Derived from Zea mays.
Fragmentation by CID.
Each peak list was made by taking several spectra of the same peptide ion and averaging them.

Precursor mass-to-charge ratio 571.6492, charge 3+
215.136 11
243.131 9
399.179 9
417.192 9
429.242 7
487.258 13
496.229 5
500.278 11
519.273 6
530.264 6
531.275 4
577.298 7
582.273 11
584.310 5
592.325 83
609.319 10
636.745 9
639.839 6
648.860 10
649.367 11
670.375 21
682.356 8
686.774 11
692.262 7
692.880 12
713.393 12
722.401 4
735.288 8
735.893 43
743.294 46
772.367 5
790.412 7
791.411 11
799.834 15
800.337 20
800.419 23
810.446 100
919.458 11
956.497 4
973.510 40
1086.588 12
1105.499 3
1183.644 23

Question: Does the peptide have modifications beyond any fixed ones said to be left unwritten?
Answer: Negative.

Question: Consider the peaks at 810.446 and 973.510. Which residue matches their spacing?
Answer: The peaks are 163.064 apart, matching tyrosine (Y) with residue mass 163.063.

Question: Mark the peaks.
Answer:
a2	215.136
b2	243.131
b4-H2O	399.179
b4	417.192
y4	429.242
y8++	487.258
y10++	592.325
b6-H2O	609.319
y11++	648.860
y11++ isotope	649.367
b12-H2O++	682.356
y6	713.393
b7-H2O	722.401
y13++	735.893
y14-H2O++	791.411
y14++	800.419
y7	810.446
y8	973.510
y9	1086.588
y10	1183.644

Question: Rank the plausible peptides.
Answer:
#1 LESSLPIYPQRPGQK - 99%

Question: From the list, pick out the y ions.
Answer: y4, y6, y7, y8, y9, y10, y11, y13 and y14.